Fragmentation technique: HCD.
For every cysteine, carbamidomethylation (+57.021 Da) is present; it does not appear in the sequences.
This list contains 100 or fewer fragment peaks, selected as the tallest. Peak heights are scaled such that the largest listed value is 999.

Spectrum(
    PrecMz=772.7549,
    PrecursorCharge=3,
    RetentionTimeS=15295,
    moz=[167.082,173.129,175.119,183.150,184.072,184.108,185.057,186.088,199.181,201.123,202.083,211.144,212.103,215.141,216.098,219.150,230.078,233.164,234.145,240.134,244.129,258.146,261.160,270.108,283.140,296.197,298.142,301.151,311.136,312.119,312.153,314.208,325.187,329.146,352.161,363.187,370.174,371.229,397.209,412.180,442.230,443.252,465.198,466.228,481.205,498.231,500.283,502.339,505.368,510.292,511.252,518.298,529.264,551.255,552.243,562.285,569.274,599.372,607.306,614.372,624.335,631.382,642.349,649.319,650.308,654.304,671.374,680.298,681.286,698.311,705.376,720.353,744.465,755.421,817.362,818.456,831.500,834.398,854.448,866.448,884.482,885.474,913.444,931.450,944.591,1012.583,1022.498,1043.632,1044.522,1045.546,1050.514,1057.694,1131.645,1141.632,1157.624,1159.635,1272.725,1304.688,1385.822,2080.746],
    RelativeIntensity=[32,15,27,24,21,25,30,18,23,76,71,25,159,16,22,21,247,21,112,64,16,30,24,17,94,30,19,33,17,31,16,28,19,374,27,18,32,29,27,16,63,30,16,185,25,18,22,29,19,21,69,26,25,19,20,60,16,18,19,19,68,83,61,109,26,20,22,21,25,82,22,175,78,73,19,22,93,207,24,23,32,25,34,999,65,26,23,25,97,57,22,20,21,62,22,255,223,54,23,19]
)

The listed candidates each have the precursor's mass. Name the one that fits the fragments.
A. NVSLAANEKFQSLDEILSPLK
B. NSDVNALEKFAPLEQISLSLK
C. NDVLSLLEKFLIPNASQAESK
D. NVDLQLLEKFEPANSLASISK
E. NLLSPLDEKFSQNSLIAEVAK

C, which is NDVLSLLEKFLIPNASQAESK. Totals of matched b and y ions: 1 for A, 2 for B, 19 for C, 3 for D and 2 for E.

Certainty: confident
Identified fragments:
173.13: internal LS-CO
183.15: internal IP-CO
184.11: internal PN-CO
186.09: internal NA
201.12: internal LS
202.08: a2
211.14: internal IP
212.10: internal PN
216.10: internal SQ
230.08: b2
233.16: internal FL-CO
234.15: y2
240.13: internal EK-H2O
258.15: internal EK
261.16: internal FL
283.14: internal PNA
296.20: internal LSL-H2O
301.15: a3
311.14: b3-H2O
312.12: b3-NH3
314.21: internal LSL
325.19: internal IPN
329.15: b3
363.19: y3
370.17: internal PNAS
371.23: internal LEK
442.23: b4
443.25: internal SLLE
466.23: y9++
498.23: internal PNASQ
502.34: internal KFLI
511.25: b5-H2O
518.30: internal LEKF
529.26: b5
562.29: y5
569.27: internal PNASQA
624.34: b6-H2O
642.35: b6
649.32: y6
720.35: y7
817.36: y8-NH3
834.40: y8
884.48: b8
913.44: y9-H2O
931.45: y9
1131.65: a10
1141.63: b10-H2O
1157.62: y11
1159.64: b10
1272.73: b11
1304.69: y12
1385.82: b12